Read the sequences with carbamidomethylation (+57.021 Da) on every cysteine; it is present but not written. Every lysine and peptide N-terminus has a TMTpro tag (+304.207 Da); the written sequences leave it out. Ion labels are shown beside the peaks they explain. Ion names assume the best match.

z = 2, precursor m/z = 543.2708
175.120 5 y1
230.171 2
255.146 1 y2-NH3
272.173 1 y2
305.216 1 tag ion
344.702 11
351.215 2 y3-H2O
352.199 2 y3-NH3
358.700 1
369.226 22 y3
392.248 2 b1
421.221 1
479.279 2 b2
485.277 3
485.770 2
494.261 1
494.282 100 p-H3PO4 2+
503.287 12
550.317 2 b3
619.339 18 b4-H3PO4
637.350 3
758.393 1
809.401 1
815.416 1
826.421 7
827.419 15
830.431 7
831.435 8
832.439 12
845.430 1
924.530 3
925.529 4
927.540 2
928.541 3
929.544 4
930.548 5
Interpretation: SSAS[Phospho]PPR
Confidence: high, 99%
Next best: nothing close
Modified residues: phosphorylation on S4
Molecular formula: C36[13C]7H74N11[15N]2O17P
Monoisotopic mass: 1084.5239 Da
Error: +2.9 ppm
Intensity explained: 59%
Backbone bonds with an ion: 6 of 6
Source protein: Negative elongation factor E (Nelfe, P19426)
Position in protein: 178-184
Taxon: Mus musculus

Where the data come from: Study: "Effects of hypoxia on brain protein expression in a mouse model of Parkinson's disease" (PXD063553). Species sampled: Mus musculus. Experimental condition: strain: C57BL/6J; material: substantia nigra; extract: phosphopeptide enrichment (Fe-NTA); method: TMTpro multiplex, Orbitrap LC-MS/MS; mixed conditions: alpha-synuclein monomer or preformed fibril injection, normoxia (21% oxygen) or hypoxia (11% oxygen). Digestion protease: trypsin. For these spectra the fragmentation method was HCD.